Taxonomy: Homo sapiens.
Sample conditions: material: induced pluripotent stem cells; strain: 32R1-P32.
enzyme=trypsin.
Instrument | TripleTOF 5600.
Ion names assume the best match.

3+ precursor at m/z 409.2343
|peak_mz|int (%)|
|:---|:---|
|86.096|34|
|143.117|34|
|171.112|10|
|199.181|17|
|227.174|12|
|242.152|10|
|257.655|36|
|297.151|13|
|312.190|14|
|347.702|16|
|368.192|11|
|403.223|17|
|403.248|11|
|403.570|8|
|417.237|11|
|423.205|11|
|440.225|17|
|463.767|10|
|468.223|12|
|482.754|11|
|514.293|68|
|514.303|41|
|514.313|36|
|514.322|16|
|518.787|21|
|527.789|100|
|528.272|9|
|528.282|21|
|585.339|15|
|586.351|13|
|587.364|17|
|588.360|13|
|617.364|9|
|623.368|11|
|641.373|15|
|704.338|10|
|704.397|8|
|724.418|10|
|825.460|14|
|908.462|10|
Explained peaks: 514.303 = y5; 257.655 = y5++; 585.339 = y6; 227.174 = b2; 641.373 = b6; 199.181 = a2; 368.192 = internal-APAQ; 86.096 = imm L/I
Top candidate: LLQQGTAPAQAK
Reliability: good
Next best: none
Modifications: none
Chemical formula: C53H92N16O17
Precursor error: -1.3 ppm
Intensity explained: 23%
Backbone bonds with an ion: 3 of 11
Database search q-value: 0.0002
Protein: Transcriptional repressor p66-alpha (GATAD2A, Q86YP4)
Taxon: Homo sapiens
Precursor neutral mass: 1224.681 Da